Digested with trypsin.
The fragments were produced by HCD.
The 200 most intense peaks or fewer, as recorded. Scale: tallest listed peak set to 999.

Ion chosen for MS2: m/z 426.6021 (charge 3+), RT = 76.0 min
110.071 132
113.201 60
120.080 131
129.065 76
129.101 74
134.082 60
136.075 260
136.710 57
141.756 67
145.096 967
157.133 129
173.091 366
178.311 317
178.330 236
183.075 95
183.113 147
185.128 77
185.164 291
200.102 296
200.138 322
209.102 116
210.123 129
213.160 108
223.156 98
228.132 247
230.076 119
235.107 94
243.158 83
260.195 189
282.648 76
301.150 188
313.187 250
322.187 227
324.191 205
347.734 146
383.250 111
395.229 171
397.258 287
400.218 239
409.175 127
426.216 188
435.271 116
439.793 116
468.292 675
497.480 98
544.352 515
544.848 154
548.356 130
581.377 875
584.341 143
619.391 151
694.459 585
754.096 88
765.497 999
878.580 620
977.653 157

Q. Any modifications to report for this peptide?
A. No, none to report.

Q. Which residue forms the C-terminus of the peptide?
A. Lysine, symbol K.

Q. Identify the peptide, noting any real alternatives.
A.
1. TAQVIALLAHLK (confidence 99%)

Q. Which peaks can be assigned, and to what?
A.
- 260.195: y2 +LK
- 397.258: y3 +H
- 468.292: y4 +A
- 581.377: y5 +L
- 694.459: y6 +L
- 347.734: y6++
- 765.497: y7 +A
- 383.250: y7++
- 878.580: y8 +I
- 439.793: y8++
- 977.653: y9 +V
- 173.091: b2 +TA
- 301.150: b3 +Q
- 400.218: b4 +V
- 584.341: b6 +IA
- 129.101: y1-H2O
- 145.096: a2
- 157.133: internal IA-CO
- 185.128: internal IA
- 185.164: internal VI-CO
- 200.102: internal AQ
- 200.138: internal QV-CO
- 209.102: internal AH
- 213.160: internal VI
- 228.132: internal QV
- 322.187: internal LAH
- 435.271: internal LLAH
- 110.071: imm H

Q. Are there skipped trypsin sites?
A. Missed sites: 0.

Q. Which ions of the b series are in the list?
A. b2, b3, b4 and b6.

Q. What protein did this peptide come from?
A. DNA helicase (Rt10032_c04g2072, A0A511KDJ3, Rhodotorula toruloides), residues 781 to 792; it is shared, with other genes numbering 3.

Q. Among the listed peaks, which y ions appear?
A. y2, y3, y4, y5, y6, y7, y8 and y9.